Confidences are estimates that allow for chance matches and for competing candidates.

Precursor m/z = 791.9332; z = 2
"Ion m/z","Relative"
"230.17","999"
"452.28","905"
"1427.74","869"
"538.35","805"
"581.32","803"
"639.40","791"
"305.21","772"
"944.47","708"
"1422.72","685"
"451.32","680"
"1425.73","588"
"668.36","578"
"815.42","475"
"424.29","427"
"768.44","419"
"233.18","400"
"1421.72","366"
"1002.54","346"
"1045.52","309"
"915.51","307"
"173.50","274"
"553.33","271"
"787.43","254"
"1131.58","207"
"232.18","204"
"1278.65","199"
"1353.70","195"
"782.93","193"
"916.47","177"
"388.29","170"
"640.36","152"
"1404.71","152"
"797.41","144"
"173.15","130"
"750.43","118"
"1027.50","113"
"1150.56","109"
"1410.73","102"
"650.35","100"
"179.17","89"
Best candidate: (tmtpro)-FESFETSK(tmtpro) (prob. 99%)
PTMs: a TMTpro tag on the N-terminus and a TMTpro tag on K8; Formula: C60[13C]14H113N11[15N]4O22; Mass error: -1.1 ppm; Explained intensity: 65%; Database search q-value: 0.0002; Source protein: 1-phosphatidylinositol 4,5-bisphosphate phosphodiesterase beta-1 (Plcb1, P10687); Organism: Rattus norvegicus; Observed mass: 1581.852 Da; Residues the ladder does not order: none
Ions assigned: 451.32 y1+ +K(tmtpro), 538.35 y2+ +S, 639.40 y3+ +T, 768.44 y4+ +E, 915.51 y5+ +F, 1002.54 y6+ +S, 1131.58 y7+ +E, 452.28 b1+ +(tmtpro)-F, 581.32 b2+ +E, 668.36 b3+ +S, 815.42 b4+ +F, 944.47 b5+ +E, 1045.52 b6+ +T, 750.43 y4-H2O+, 650.35 b3-H2O+, 797.41 b4-H2O+, 1027.50 b6-H2O+, 424.29 a1+, 553.33 a2+, 640.36 a3+, 787.43 a4+, 916.47 a5+, 782.93 p-H2O++, 305.21 intact tag

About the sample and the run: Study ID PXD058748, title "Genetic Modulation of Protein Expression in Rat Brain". Material from Rattus norvegicus was analysed. Conditions of this sample: material: whole brain. Digestion of the proteins employed trypsin. Spectra from Orbitrap Fusion, fragmentation method HCD.